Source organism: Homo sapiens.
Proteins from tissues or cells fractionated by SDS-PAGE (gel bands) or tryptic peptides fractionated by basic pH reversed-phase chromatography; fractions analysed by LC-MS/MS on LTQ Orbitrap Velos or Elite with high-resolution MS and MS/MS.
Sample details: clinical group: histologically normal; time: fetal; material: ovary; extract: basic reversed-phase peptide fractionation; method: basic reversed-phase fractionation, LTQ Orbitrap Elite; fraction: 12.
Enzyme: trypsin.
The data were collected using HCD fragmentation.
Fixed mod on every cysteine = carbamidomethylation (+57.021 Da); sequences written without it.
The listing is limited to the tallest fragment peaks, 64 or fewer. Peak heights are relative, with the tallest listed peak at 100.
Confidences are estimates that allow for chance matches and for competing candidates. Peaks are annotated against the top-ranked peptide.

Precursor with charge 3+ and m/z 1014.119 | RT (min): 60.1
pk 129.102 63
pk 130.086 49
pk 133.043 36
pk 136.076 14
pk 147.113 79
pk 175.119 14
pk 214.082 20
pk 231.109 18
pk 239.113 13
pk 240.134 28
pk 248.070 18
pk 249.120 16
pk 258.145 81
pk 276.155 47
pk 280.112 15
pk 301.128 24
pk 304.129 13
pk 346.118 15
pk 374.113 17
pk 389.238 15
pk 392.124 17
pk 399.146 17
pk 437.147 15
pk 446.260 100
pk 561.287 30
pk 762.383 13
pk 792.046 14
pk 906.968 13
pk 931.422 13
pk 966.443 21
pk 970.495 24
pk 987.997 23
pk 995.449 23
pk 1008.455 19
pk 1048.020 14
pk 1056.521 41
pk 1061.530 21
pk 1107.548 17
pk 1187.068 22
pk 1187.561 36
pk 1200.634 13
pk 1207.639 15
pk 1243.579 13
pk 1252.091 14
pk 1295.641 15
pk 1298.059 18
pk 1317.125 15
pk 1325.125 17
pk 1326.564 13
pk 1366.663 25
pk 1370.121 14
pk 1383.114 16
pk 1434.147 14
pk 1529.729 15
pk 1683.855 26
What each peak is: 147.11 y1 +K | 276.16 y2 +E | 389.24 y3 +L | 446.26 y4 +G | 561.29 y5 +D | 1207.64 y10 | 1683.86 y14 | 988.00 y16++ +YQ | 1056.52 y17++ +H | 1187.07 y19++ +CT | 1325.13 y21++ +FE | 392.12 b4 | 1298.06 b21++ | 1326.56 b22++ +G | 1383.11 b23++ +L | 129.10 y1-H2O | 130.09 y1-NH3 | 258.15 y2-H2O | 1048.02 y17-NH3++ | 214.08 b3-H2O | 374.11 b4-H2O | 1008.46 p-NH3+++ | 239.11 int TH | 248.07 int SC | 301.13 int HY | 399.15 int CTH | 437.15 int CFE | 133.04 C(cam) immonium | 136.08 Y immonium | 1187.56 y19++ iso1
Leading candidate: GSSCFECTHYQSFLEYREVVDGLEK - 90%
Molecular formula: C132H194N34O45S2; Protein: Catechol O-methyltransferase (COMT, P21964); Taxon: Homo sapiens; Precursor neutral mass: 3039.335 Da; Stretches of unproven order: G1-C4, F5-E6, C7-T8, Y10-Q11, S12-E15, Y16-V20